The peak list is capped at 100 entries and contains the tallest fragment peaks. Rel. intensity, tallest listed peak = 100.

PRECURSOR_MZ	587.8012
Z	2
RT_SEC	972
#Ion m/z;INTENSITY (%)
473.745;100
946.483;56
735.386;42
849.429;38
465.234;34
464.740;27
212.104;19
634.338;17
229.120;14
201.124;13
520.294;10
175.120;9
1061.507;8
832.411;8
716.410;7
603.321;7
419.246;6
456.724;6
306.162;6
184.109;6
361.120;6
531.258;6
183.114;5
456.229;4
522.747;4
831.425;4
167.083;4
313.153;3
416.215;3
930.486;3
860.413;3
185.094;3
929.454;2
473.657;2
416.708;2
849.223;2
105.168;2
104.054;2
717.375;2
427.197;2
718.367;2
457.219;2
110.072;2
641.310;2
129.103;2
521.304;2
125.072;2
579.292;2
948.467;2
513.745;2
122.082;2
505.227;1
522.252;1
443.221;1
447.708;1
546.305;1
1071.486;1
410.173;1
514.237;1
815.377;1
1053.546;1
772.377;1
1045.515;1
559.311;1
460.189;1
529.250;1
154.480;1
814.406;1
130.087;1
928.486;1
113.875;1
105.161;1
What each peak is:
175.120 → y1
306.162 → y2
419.246 → y3
520.294 → y4
634.338 → y5
735.386 → y6
849.429 → y7
946.483 → y8
473.745 → y8++
1061.507 → y9
531.258 → y9++
229.120 → b2
717.375 → y6-H2O
831.425 → y7-H2O
416.215 → y7-H2O++
416.708 → y7-NH3++
929.454 → y8-NH3
464.740 → y8-H2O++
465.234 → y8-NH3++
522.252 → y9-H2O++
522.747 → y9-NH3++
201.124 → a2
579.292 → prec-NH3++
184.109 → int PN-CO
212.104 → int PN
313.153 → int PNT
427.197 → int PNTN
104.054 → imm M
Likeliest peptide: IDPNTNTLMR (confidence 99%)
Modifications: none | Share of listed intensity explained: 81% | Backbone bonds with an ion: 9 of 9 | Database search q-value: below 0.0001 | Protein: Electron transfer flavoprotein small subunit (DEACI_2541, A0A8S0WZA0) | Protein positions: 18-27 | Protein's organism: Acididesulfobacillus acetoxydans | Measured neutral mass: 1173.588 Da

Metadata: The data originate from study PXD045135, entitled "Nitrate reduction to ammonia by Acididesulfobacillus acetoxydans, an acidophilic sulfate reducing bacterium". The sample under study is from Acididesulfobacillus acetoxydans. Recorded for this sample: strain: DSM 29876; material: cells; medium: anoxic basal medium with glycerol and yeast extract; time: mid-exponential phase; treatment: nitrate as electron acceptor (20 mM nitrate). enzyme=trypsin. Instrument: Orbitrap Exploris 480, HCD.